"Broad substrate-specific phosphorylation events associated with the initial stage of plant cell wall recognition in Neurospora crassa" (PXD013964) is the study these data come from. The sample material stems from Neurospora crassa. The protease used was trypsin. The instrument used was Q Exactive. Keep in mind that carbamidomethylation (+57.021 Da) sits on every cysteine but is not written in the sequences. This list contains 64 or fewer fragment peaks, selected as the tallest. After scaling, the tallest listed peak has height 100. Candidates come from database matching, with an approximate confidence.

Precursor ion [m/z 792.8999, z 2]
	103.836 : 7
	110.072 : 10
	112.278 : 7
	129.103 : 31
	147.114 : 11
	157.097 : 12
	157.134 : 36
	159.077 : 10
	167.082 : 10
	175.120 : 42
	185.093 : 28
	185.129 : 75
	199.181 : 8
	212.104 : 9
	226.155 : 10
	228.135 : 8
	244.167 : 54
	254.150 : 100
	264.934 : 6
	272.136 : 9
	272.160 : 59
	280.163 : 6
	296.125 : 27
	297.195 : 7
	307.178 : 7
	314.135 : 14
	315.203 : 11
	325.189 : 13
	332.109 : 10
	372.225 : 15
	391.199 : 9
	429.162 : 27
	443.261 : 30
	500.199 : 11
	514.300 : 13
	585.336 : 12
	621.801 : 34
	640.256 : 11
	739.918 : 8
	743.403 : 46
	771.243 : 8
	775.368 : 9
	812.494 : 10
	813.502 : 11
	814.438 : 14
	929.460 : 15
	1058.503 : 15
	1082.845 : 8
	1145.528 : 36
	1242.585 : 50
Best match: LASAPSEDAGTAAAGAPK
P(correct): 0.99
Theoretical neutral mass: 1583.7791 Da
Bonds covered: 15 of 17
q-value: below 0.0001
Protein: Coupling of ubiquitin conjugation to ER degradation protein 1 (NCU07672, Q7S9M9)
Position in protein: 152-169
Organism: Neurospora crassa
Observed mass: 1583.785 Da
Matched peaks: 129.10 -> y1-H2O, 147.11 -> y1, 157.10 -> internal PS-CO, 157.13 -> a2, 159.08 -> internal AS, 167.08 -> internal PS-H2O, 185.09 -> internal PS, 185.13 -> b2, 226.16 -> y2-H2O, 244.17 -> y2, 254.15 -> b3-H2O, 272.16 -> b3, 296.13 -> internal PSE-H2O, 314.14 -> internal PSE, 315.20 -> y3, 325.19 -> b4-H2O, 332.11 -> internal SED, 372.23 -> y4, 429.16 -> internal PSED, 443.26 -> y5, 500.20 -> internal PSEDA, 514.30 -> y6, 585.34 -> y7, 621.80 -> y14^2+, 743.40 -> y9, 814.44 -> y10, 929.46 -> y11, 1058.50 -> y12, 1145.53 -> y13, 1242.59 -> y14